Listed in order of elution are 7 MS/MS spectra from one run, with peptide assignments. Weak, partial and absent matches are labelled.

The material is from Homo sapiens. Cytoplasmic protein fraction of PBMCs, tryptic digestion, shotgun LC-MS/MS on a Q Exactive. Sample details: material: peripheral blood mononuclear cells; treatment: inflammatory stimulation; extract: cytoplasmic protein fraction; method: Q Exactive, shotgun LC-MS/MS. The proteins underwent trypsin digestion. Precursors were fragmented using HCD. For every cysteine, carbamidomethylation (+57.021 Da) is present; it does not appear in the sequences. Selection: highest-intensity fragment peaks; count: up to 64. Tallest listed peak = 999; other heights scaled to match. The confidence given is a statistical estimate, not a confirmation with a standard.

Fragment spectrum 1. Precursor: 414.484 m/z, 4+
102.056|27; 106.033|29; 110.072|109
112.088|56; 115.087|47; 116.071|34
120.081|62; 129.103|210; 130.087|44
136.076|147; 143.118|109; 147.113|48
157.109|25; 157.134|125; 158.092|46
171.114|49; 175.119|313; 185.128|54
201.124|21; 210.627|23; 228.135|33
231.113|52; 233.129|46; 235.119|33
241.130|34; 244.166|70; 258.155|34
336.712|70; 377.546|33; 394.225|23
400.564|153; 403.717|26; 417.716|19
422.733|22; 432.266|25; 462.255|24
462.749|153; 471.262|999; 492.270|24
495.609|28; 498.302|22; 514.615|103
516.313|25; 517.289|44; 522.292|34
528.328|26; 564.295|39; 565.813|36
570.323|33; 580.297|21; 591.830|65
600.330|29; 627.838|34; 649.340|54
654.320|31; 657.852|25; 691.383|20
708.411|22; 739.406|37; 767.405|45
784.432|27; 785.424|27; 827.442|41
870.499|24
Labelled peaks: y1 at 175.119; y9+++ at 400.564; Imm-Y at 136.076; a2 at 143.118; Imm-H at 110.072; y13+++ at 514.615; y9-NH3++ at 591.830; Imm-R-NH3 at 112.088; y10-NH3++ at 649.340; b2 at 171.114; y1-NH3 at 158.092; b3 at 228.135; y12+++ at 495.609; y4-NH3 at 528.328; y1-H2O at 157.109; y3 at 432.266; y10++ at 657.852; int(TRPH) at 492.270; y5 at 708.411; y5-NH3 at 691.383
Shortlist:
- LGGLDTRPHYITRR - secure, 99%
Modifications: none | Explained intensity: 33%

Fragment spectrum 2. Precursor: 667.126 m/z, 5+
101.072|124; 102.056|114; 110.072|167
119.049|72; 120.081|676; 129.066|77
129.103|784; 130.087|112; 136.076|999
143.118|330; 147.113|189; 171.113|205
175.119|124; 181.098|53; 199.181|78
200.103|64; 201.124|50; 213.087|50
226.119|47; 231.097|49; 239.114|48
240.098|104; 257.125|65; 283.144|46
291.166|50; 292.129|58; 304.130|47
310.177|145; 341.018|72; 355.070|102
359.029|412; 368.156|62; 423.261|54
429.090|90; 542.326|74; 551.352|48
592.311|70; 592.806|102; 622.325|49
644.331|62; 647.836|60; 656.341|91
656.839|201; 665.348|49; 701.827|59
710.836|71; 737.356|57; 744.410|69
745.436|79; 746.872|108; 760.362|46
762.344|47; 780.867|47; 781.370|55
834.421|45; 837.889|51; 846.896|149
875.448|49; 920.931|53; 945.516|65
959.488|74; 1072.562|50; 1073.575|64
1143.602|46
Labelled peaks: Imm-Y at 136.076; y1-H2O at 129.103; Imm-F at 120.081; a2 at 143.118; b2 at 171.113; y11-NH3++ at 656.839; y1 at 147.113; Imm-H at 110.072; b15++ at 846.896; y2 at 310.177; Imm-Q at 101.072; Imm-E at 102.056; y1-NH3 at 130.087; y10-NH3++ at 592.806; y11-H2O++ at 656.341; y6 at 745.436; b12++ at 710.836; y10-H2O++ at 592.311; int(QQ) at 257.125; y8 at 945.516; y9 at 1073.575; int(QA) at 200.103; b6 at 644.331; b12-H2O++ at 701.827; int(YQ) at 292.129; b13-H2O++ at 737.356; b14-H2O++ iso1 at 781.370; y3 at 423.261; b15-H2O++ at 837.889; int(ET-H2O) at 213.087; y11++ at 665.348; int(ET) at 231.097; y4 at 551.352; b14-H2O++ at 780.867
Shortlist:
- AVETKDERFEQSASNFYQQQAEGHKLYK - probable, 90%
Modifications: none | Explained intensity: 70%

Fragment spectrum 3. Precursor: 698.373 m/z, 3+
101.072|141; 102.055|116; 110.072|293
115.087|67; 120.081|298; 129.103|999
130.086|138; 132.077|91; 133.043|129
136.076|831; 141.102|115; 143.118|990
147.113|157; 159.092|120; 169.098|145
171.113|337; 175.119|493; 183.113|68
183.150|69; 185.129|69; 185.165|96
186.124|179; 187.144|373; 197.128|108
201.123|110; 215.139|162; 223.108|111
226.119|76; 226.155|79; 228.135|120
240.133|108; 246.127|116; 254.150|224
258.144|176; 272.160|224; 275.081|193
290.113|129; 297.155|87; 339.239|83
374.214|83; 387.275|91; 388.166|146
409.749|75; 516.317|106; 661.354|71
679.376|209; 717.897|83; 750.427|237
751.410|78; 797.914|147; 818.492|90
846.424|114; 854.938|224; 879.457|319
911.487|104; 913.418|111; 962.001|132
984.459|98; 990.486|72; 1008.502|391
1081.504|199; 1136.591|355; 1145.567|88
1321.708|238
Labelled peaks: a2 at 143.118; Imm-Y at 136.076; y1 at 175.119; y8 at 1008.502; int(LT-CO) at 187.144; y9 at 1136.591; b2 at 171.113; y7 at 879.457; y11 at 1321.708; b3-H2O at 254.150; b3 at 272.160; y14++ at 854.938; y5 at 679.376; int(NC) at 275.081; int(GK) at 186.124; int(KE) at 258.144; int(LT) at 215.139; y13++ at 797.914; int(LNC) at 388.166; y16++ at 962.001; Imm-C(cam) at 133.043; int(LN) at 228.135; Imm-E at 102.055; y14-NH3++ at 846.424; int(LT-H2O) at 197.128; int(KE-H2O) at 240.133; y4 at 516.317; y15++ at 911.487; y3 at 387.275; y12++ at 717.897; y8-H2O at 990.486; y11++ at 661.354
Shortlist:
- GLTLNCLGKKEEAYELVR - secure, 99%
Modifications: only the fixed ones | Explained intensity: 62%

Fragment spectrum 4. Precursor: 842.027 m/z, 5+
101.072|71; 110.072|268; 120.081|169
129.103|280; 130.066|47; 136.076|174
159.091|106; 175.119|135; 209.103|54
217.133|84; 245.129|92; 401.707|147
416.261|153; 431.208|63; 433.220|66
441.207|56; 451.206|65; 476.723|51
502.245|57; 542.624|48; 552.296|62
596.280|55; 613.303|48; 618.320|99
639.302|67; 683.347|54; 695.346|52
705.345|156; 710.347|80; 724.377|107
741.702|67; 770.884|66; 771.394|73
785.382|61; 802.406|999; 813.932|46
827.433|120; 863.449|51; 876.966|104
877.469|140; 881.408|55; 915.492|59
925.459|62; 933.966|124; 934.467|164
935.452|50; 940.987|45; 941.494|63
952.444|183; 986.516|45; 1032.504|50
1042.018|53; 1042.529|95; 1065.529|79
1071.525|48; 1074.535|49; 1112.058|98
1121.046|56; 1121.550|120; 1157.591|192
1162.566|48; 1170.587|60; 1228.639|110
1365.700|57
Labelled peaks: y7 at 802.406; Imm-H at 110.072; y11 at 1157.591; Imm-Y at 136.076; Imm-F at 120.081; y17++ iso1 at 934.467; y6 at 705.345; y3 at 416.261; y7++ at 401.707; b14++ iso1 at 877.469; y1 at 175.119; y17++ at 933.966; b13++ at 827.433; b8 at 1121.550; y12 at 1228.639; b5 at 724.377; Imm-W at 159.091; b14++ at 876.966; y5 at 618.320; b19-H2O++ at 1112.058; b17++ iso1 at 1042.529; int(PF) at 245.129; int(PF-CO) at 217.133; y14-NH3++ at 710.347; Imm-Q at 101.072; int(PFWAH) at 639.302; b3 at 433.220; b12++ at 770.884; b15++ iso1 at 941.494; int(PFW) at 431.208; y17-NH3++ at 925.459; y7-NH3 at 785.382; b20++ at 1170.587; y8 at 915.492; y13 at 1365.700; int(PFWA) at 502.245; b19++ at 1121.046; b4 at 596.280; y13++ at 683.347; int(AH) at 209.103; b17++ at 1042.018; b15++ at 940.987; y9 at 986.516
Shortlist:
- RFEYKYSFKGPHLVQSDGTVPFWAHAGNAIPSSDQIR - secure, 99%
Modifications: none | Explained intensity: 77%

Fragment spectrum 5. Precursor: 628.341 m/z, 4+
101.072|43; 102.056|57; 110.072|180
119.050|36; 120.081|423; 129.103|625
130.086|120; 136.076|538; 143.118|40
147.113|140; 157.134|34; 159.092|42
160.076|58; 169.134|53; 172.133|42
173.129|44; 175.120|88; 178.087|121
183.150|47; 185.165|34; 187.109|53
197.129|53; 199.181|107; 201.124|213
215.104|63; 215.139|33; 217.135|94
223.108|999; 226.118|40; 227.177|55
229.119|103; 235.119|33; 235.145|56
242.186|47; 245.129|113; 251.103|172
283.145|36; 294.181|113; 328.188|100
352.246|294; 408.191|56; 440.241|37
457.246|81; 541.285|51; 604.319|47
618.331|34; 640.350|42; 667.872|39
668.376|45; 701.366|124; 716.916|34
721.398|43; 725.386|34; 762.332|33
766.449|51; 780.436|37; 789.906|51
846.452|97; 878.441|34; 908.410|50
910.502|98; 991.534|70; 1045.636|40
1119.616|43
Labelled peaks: a2 at 223.108; y1-H2O at 129.103; Imm-Y at 136.076; Imm-F at 120.081; int(DL-CO) at 201.124; Imm-H at 110.072; b2 at 251.103; y1 at 147.113; y5 at 701.366; y1-NH3 at 130.086; y2 at 294.181; int(PF) at 245.129; int(LL-CO) at 199.181; int(DL) at 229.119; int(VDL) at 328.188; y14++ at 910.502; y13++ at 846.452; int(PF-CO) at 217.135; y3 at 457.246; int(VD) at 215.104; Imm-E at 102.056; int(PFY) at 408.191; int(LL) at 227.177; int(VD-CO) at 187.109; y12++ at 789.906; y4 at 604.319; int(LK) at 242.186; y10++ iso1 at 668.376; Imm-Q at 101.072; y10++ at 667.872; y9++ at 618.331; y11++ at 725.386; int(HP) at 235.119
Shortlist:
- SYVDLLKLEDVLRQHPFYFK - secure, 99%
Modifications: none | Explained intensity: 75%

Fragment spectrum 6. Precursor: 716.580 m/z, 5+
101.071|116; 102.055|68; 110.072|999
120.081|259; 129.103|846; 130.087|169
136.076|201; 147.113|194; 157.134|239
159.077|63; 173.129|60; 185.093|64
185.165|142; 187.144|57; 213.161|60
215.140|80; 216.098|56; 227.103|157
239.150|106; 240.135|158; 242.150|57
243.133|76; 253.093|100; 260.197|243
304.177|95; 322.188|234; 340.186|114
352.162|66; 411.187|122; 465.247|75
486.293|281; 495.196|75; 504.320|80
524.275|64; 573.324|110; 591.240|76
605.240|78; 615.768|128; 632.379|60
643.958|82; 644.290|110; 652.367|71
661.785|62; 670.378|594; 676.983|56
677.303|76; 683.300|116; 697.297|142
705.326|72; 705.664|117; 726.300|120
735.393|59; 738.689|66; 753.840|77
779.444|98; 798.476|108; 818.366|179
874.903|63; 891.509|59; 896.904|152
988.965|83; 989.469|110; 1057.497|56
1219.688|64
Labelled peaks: Imm-H at 110.072; y1-H2O at 129.103; y6 at 670.378; y4 at 486.293; y2 at 260.197; a2 at 157.134; b3 at 322.188; Imm-Y at 136.076; y1 at 147.113; b14++ at 818.366; y1-NH3 at 130.087; int(PE) at 227.103; int(VL-CO) at 185.165; b12++ at 697.297; b11++ at 615.768; int(PSPE) at 411.187; b18+++ iso1 at 705.664; Imm-Q at 101.071; int(PEL) at 340.186; b17++ iso1 at 989.469; y5 at 573.324; y7 at 798.476; int(DH) at 253.093; b3-H2O at 304.177; b17++ at 988.965; int(LT) at 215.140; b13++ at 753.840; b4++ at 243.133; int(LDHV) at 465.247; b18+++ at 705.326; y6-H2O at 652.367; Imm-E at 102.055; int(DHV) at 352.162; int(PS) at 185.093; int(PSPEL) at 524.275; b15++ at 874.903; int(VL) at 213.161; int(LT-CO) at 187.144; int(LQ) at 242.150; b18++ at 1057.497
Shortlist:
- ALHYGRECAN[Deamidated]GYLELLDHVLLTLQKPSPELK - secure, 99%
Modifications: deamidation on N10 | Explained intensity: 76%

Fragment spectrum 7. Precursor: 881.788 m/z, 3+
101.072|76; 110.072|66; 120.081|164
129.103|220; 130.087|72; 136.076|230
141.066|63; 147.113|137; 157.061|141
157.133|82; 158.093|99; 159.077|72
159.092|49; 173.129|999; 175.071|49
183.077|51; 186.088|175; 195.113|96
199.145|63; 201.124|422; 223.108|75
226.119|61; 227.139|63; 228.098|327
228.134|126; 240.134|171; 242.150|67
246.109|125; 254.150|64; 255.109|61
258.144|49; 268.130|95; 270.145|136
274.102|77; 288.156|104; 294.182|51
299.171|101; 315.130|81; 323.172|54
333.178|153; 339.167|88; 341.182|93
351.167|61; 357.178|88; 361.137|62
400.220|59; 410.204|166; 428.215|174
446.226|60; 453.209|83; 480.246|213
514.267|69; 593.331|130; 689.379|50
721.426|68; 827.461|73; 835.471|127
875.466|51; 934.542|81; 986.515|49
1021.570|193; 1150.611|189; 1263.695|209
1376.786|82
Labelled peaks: a2 at 173.129; b2 at 201.124; int(SSA-H2O) at 228.098; Imm-Y at 136.076; y1-H2O at 129.103; y4 at 480.246; y11 at 1263.695; y9 at 1021.570; y10 at 1150.611; b5-H2O at 428.215; Imm-F at 120.081; y3 at 333.178; int(SS-H2O) at 157.061; y1 at 147.113; b3-H2O at 270.145; y5 at 593.331; y7 at 835.471; int(SSA) at 246.109; b3 at 288.156; b4-H2O at 357.178; y12 at 1376.786; y8 at 934.542; int(N[Deamidated]AS) at 274.102; int(SA) at 159.077; y1-NH3 at 130.087; y6 at 721.426; int(SA-H2O) at 141.066; b5 at 446.226; int(SS) at 175.071; y2-H2O at 258.144
Shortlist:
- SLSSAIN[Deamidated]ASTGNYLLESVNKLFGEK - favoured, 65%
- SLSSAINASTGN[Deamidated]YLLESVNKLFGEK - outside chance, 35%